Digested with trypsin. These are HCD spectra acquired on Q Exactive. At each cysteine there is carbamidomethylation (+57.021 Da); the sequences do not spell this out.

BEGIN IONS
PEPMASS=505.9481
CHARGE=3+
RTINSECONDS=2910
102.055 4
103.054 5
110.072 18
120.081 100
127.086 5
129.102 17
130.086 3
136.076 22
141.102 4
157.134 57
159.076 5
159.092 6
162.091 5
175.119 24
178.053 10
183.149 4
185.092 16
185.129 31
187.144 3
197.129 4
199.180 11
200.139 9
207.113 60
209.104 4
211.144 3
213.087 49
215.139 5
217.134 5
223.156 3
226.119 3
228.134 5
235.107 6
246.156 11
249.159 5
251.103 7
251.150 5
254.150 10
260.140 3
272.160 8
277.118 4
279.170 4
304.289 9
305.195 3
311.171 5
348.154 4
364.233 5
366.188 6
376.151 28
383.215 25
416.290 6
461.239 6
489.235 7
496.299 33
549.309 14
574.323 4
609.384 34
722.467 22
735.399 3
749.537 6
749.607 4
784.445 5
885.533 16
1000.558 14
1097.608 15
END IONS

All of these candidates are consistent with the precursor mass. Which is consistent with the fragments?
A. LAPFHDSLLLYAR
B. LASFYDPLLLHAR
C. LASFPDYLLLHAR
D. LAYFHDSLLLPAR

LASFPDYLLLHAR, labeled C. Count the b and y ions that match: 3 for A, 11 for B, 13 for C and 3 for D.

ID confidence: 0.99
Matched peaks: 110.072 immonium H, 120.081 immonium F, 136.076 immonium Y, 157.134 a2, 159.076 internal AS, 175.119 y1, 185.092 internal PD-28, 185.129 b2, 207.113 internal SF-28, 209.104 internal HA, 213.087 internal PD, 223.156 internal LH-28, 235.107 internal SF, 246.156 y2, 251.150 internal LH, 254.150 b3-18, 272.160 b3, 305.195 y5^2, 364.233 internal LLH, 366.188 y3-17, 376.151 internal PDY, 383.215 y3, 489.235 internal PDYL, 496.299 y4, 549.309 y9^2, 609.384 y5, 722.467 y6, 885.533 y7, 1000.558 y8, 1097.608 y9